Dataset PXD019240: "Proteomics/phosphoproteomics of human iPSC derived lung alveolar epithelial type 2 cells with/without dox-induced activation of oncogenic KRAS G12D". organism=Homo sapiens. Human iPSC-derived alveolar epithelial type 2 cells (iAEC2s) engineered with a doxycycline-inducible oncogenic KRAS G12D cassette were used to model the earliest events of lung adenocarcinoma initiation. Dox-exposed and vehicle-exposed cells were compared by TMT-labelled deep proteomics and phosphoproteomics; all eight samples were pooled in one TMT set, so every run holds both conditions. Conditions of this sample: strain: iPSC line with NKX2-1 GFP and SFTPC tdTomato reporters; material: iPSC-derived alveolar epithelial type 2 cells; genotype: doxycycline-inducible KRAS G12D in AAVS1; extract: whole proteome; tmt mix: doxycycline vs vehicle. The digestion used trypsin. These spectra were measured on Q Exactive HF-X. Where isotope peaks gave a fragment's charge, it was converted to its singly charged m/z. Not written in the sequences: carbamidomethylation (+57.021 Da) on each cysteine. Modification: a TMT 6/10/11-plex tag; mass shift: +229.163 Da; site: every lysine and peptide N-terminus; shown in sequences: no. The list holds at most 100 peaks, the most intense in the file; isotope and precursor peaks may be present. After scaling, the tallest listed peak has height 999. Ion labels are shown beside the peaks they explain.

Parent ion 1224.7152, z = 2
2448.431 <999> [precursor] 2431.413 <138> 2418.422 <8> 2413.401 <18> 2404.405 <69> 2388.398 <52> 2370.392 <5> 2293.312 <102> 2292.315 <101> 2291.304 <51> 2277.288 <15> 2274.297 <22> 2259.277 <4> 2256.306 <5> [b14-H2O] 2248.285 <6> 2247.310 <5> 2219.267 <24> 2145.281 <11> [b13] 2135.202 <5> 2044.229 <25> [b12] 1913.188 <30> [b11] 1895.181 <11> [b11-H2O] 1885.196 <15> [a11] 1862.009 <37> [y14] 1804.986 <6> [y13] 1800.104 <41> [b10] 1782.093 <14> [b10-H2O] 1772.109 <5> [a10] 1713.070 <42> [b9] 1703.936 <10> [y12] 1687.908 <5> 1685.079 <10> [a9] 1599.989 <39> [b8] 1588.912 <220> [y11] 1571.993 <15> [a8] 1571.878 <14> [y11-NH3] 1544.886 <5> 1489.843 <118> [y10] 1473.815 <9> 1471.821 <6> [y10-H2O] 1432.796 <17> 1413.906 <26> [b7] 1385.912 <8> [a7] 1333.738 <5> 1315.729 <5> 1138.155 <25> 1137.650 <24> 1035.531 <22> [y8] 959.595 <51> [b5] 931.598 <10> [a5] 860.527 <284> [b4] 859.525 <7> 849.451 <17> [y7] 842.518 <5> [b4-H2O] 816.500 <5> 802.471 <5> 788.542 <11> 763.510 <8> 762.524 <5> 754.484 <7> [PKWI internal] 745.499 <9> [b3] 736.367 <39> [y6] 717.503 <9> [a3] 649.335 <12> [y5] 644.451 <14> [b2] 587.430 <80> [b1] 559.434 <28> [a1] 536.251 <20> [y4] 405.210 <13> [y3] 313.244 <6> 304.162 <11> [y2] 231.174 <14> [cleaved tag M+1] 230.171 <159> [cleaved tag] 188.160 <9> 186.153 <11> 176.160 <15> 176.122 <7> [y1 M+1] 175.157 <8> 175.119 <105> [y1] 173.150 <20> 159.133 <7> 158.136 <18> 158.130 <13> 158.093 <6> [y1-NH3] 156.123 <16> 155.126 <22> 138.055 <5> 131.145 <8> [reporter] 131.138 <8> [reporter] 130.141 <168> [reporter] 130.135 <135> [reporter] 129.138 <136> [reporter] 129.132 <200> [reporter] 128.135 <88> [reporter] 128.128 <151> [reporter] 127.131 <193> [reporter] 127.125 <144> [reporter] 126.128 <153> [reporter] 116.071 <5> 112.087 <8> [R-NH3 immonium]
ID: KGTDVPKWISIMTER
Chance of being right: 99%
PTMs: only the fixed ones | Elemental formula: C102[13C]12H189N24[15N]3O29S | Theoretical neutral mass: 2447.4179 Da | Explained intensity: 81% | Bond coverage: 13 of 14 | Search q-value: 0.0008 | Residues the ladder does not order: P6-K7